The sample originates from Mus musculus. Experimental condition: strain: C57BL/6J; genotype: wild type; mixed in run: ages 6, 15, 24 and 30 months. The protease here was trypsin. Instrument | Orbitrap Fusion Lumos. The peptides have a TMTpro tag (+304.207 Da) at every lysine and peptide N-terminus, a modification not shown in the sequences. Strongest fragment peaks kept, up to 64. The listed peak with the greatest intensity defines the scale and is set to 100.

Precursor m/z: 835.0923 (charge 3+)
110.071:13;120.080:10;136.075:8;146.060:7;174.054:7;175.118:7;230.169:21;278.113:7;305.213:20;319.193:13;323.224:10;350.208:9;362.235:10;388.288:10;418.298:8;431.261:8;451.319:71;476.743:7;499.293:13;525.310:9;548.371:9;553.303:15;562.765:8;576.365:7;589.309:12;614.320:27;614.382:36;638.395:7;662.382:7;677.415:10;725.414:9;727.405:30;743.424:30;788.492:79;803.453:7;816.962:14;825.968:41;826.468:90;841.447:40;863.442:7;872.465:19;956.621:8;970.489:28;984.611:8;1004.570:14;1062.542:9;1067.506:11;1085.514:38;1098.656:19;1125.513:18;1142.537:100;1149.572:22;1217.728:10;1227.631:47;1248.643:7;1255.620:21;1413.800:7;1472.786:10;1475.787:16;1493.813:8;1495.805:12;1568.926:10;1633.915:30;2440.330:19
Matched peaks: y1 = 451.319; y2 = 614.382; y3 = 743.424; y4 = 872.465; y5 = 1062.542; y6 = 1149.572; y7 = 1248.643; b1 = 362.235; b2 = 499.293; b3 = 614.320; b4 = 727.405; b5 = 841.447; b6 = 970.489; b7 = 1085.514; b8 = 1142.537; b9 = 1255.620; y3-H2O = 725.414; b6-H2O 2+ = 476.743; b7-H2O = 1067.506; b8-NH3 = 1125.513; b8-H2O 2+ = 562.765; a9 = 1227.631; int(SW[+3.9949]) = 278.113; imm. H = 110.071; imm. Y = 136.075; cleaved tag = 305.213
Ranked matches:
* GHDLNEDGLVSW[+3.9949]EEYK, 90%
Mods: oxidation to kynurenine on W12
Calculated monoisotopic mass: 2502.2524 Da
Error: +1.1 ppm
Matched intensity: 52%
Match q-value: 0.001
From protein: Calumenin (Calu, O35887)
Protein positions: 115-130
Residues the ladder does not order: none